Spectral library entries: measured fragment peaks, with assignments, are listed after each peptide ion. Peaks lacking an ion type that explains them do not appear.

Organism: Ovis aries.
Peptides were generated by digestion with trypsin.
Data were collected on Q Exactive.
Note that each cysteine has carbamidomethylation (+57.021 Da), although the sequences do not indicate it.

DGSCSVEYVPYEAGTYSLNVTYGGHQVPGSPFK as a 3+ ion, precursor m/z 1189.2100
mz[260.087] = 37 = b3
mz[261.124] = 79 = int(PY)
mz[293.114] = 40 = int(EY)
mz[316.150] = 33 = int(SVE)
mz[390.167] = 146 = int(PYE)
mz[391.234] = 209 = y3
mz[402.108] = 54 = b4-H2O
mz[461.203] = 131 = int(PYEA)
mz[489.138] = 43 = b5-H2O
mz[588.209] = 57 = b6-H2O
mz[614.334] = 99 = y6-H2O
mz[632.341] = 999 = y6
mz[717.248] = 44 = b7-H2O
mz[731.411] = 127 = y7
mz[735.255] = 48 = b7
mz[842.433] = 79 = y8-NH3
mz[859.468] = 49 = y8
mz[880.315] = 75 = b8-H2O
mz[898.323] = 74 = b8
mz[996.531] = 40 = y9
mz[1053.542] = 57 = y10
mz[1110.568] = 256 = y11
mz[1273.630] = 176 = y12
mz[1356.663] = 34 = y13-H2O
mz[1374.678] = 422 = y13
mz[1473.748] = 141 = y14
mz[1587.797] = 215 = y15
mz[1700.875] = 107 = y16
mz[1787.902] = 250 = y17
mz[1950.972] = 127 = y18
mz[2052.005] = 31 = y19
mz[2109.034] = 94 = y20
mz[2551.225] = 131 = y24-H2O
mz[2569.234] = 361 = y24
Conf.: 0.99

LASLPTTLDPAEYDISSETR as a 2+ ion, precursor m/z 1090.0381
mz[157.134] = 17 = a2
mz[175.120] = 62 = y1
mz[185.128] = 79 = b2
mz[199.108] = 32 = int(PT)
mz[201.124] = 17 = int(SL)
mz[254.150] = 124 = b3-H2O
mz[272.160] = 92 = b3
mz[276.167] = 39 = y2
mz[282.146] = 44 = int(PTT-H2O)
mz[284.125] = 70 = int(DPA)
mz[300.156] = 15 = int(PTT)
mz[492.248] = 17 = y4
mz[528.269] = 101 = int(PTTLD)
mz[579.278] = 47 = y5
mz[692.358] = 112 = y6
mz[807.381] = 17 = y7
mz[970.450] = 41 = y8
mz[1099.499] = 20 = y9
mz[1267.581] = 999 = y11
mz[1365.603] = 21 = y12-NH3
mz[1382.600] = 198 = y12
mz[1596.752] = 21 = y14
mz[1794.852] = 107 = y16
Conf.: 0.99

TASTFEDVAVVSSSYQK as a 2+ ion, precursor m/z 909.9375
mz[129.102] = 479 = y1-H2O
mz[130.086] = 185 = y1-NH3
mz[136.076] = 268 = Imm-Y
mz[145.097] = 266 = a2
mz[147.113] = 512 = y1
mz[173.092] = 526 = b2
mz[242.113] = 261 = b3-H2O
mz[257.161] = 170 = y2-H2O
mz[258.145] = 241 = y2-NH3
mz[275.171] = 202 = y2
mz[286.140] = 171 = int(DVA)
mz[343.161] = 221 = b4-H2O
mz[438.238] = 242 = y3
mz[525.266] = 192 = y4
mz[612.299] = 359 = y5
mz[682.315] = 350 = y6-NH3
mz[699.333] = 999 = y6
mz[798.406] = 865 = y7
mz[897.467] = 566 = y8
mz[968.508] = 696 = y9
mz[1182.603] = 699 = y11
mz[1311.646] = 522 = y12
Conf.: 0.99